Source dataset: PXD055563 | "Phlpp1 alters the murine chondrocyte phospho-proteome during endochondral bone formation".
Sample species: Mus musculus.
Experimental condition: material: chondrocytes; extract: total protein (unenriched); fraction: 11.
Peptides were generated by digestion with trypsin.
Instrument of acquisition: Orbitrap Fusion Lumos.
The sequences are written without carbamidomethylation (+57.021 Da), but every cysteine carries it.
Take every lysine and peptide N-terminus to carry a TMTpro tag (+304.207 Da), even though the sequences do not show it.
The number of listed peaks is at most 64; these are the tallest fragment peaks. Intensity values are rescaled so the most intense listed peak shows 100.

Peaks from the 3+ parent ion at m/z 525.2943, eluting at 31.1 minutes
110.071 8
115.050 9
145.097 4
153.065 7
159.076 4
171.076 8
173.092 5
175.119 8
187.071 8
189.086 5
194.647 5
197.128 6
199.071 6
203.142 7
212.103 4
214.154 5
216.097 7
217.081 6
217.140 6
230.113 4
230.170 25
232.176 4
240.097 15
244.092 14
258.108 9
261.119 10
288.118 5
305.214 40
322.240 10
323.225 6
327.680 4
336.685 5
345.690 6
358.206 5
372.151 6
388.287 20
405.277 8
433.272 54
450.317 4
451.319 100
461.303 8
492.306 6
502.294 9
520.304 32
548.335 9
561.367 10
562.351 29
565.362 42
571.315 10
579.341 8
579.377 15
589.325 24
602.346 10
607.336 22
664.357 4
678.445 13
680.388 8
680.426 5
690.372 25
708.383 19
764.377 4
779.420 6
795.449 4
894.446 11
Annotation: y1 (451.319); b1 (433.272); whole tag (305.214); b2 (520.304); y2-NH3 (562.351); b4-H2O (690.372); b3-H2O (589.325); b3 (607.336); b4 (708.383); y2 (579.377); b6 (894.446); y2-H2O (561.367); b2-H2O (502.294); a1 (405.277); a3 (579.341); int. ST-H2O (171.076); a4 (680.388); int. AD (187.071); int. DT (217.081); b5 (779.420); a2 (492.306); int. DT-H2O (199.071); int. ST (189.086); y3 (680.426); int. TAD (288.118); int. TA (173.092); y4 (795.449); int. TQ-H2O (212.103); int. TQ (230.113); int. AD-CO (159.076); int. TA-CO (145.097)
Suggested sequence: QSSTADTQK [99%]
Modifications: only the fixed ones; Bond coverage: 8 of 8; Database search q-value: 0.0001; Precursor neutral mass: 1572.861 Da